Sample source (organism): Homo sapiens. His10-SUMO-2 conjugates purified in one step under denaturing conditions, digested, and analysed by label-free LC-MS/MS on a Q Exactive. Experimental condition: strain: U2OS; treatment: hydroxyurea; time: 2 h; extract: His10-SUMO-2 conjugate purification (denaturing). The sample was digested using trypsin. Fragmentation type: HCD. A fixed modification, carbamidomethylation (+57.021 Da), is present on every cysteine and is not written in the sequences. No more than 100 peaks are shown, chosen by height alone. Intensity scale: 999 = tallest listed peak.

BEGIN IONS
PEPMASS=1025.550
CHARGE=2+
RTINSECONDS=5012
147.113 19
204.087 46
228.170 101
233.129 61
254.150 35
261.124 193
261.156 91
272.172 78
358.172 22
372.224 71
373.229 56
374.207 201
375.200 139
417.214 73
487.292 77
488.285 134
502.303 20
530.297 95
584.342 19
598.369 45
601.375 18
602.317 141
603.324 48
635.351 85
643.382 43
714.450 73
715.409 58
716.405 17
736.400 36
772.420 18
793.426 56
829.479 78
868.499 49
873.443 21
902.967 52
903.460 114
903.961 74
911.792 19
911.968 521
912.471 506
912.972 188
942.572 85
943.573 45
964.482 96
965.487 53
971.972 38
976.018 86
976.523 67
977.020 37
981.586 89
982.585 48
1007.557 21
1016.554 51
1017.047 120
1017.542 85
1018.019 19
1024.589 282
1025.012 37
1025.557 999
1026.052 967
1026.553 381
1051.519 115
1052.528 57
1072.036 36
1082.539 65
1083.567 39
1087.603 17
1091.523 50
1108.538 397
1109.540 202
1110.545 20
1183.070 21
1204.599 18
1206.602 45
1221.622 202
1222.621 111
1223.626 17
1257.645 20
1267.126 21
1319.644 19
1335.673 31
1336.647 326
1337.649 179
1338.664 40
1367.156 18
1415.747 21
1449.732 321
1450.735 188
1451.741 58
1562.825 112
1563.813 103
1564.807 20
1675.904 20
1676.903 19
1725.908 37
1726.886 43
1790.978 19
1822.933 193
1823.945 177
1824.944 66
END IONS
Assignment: VKPYIIDLGSGNGTFLNNK
Confidence in the match: confident
Molecular formula: C93H148N24O28
Calculated mass: 2049.0895 Da
Precursor neutral mass: 2049.085 Da
Order not fixed by the main ion series: G11-N12
Explained peaks:
147.11  y1
228.17  b2
233.13  int(PY-CO)
261.12  int(PY)
261.16  y2
358.17  y3-NH3
374.21  int(PYI)
375.20  y3
487.29  int(PYII)
488.29  b4
502.30  int(KPYI)
584.34  b5-NH3
601.38  b5
602.32  y12-H2O++
635.35  y5
714.45  b6
736.40  y6
793.43  y7
829.48  b7
902.97  y17-H2O++
903.46  y17-NH3++
903.96  y17-NH3++ isotope
911.97  y17++
912.47  y17++ isotope
912.97  y17++ 2nd isotope
942.57  b8
943.57  b8 isotope
964.48  y9
965.49  y9 isotope
976.02  y18++
976.52  y18++ isotope
977.02  y18++ 2nd isotope
981.59  b9-H2O
982.59  b9-H2O isotope
1016.55  parent-H2O++
1017.05  parent-NH3++
1017.54  parent-NH3++ isotope
1025.56  parent++
1026.05  parent++ isotope
1026.55  parent++ 2nd isotope
1051.52  y10
1052.53  y10 isotope
1091.52  y11-NH3
1108.54  y11
1109.54  y11 isotope
1110.55  y11 2nd isotope
1204.60  y12-NH3
1221.62  y12
1222.62  y12 isotope
1223.63  y12 2nd isotope
1319.64  y13-NH3
1336.65  y13
1337.65  y13 isotope
1338.66  y13 2nd isotope
1415.75  b14
1449.73  y14
1450.74  y14 isotope
1451.74  y14 2nd isotope
1562.83  b15
1675.90  b16
1676.90  b16 isotope
1725.91  y16
1822.93  y17
1823.95  y17 isotope
1824.94  y17 2nd isotope